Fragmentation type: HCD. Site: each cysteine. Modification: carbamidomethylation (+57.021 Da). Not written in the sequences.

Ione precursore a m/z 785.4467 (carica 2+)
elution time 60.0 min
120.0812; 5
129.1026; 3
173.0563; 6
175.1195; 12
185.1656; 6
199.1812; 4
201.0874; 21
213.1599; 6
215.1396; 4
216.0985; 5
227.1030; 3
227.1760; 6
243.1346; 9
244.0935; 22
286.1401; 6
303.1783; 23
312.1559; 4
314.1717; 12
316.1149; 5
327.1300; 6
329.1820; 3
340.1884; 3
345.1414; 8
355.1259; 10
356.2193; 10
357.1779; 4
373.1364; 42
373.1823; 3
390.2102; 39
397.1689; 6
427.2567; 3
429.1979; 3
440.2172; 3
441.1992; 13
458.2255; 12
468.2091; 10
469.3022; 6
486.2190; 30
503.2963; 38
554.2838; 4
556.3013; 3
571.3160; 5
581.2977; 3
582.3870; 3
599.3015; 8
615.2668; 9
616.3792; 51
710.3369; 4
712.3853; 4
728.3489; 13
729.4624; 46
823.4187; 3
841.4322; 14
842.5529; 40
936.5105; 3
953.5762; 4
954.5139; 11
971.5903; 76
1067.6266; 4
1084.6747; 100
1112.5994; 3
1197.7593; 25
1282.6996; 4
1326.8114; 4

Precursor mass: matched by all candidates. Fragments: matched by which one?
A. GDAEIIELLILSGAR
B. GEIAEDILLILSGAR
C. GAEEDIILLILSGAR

Answer: A

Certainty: 0.99
Peak annotations: 173.0563 b2, 175.1195 y1, 199.1812 internal II-CO, 201.0874 internal AE, 215.1396 internal EI-CO, 216.0985 a3, 227.1760 internal II, 243.1346 internal EI, 244.0935 b3, 303.1783 y3, 314.1717 internal AEI, 316.1149 internal DAE, 329.1820 internal LSGA, 345.1414 a4, 355.1259 b4-H2O, 356.2193 internal EII, 373.1364 b4, 373.1823 y4-NH3, 390.2102 y4, 427.2567 internal AEII, 429.1979 internal DAEI, 458.2255 a5, 468.2091 b5-H2O, 469.3022 internal IIEL, 486.2190 b5, 503.2963 y5, 581.2977 b6-H2O, 599.3015 b6, 616.3792 y6, 710.3369 b7-H2O, 728.3489 b7, 729.4624 y7, 823.4187 b8-H2O, 841.4322 b8, 842.5529 y8, 936.5105 b9-H2O, 953.5762 y9-H2O, 954.5139 b9, 971.5903 y9, 1084.6747 y10, 1197.7593 y11, 1326.8114 y12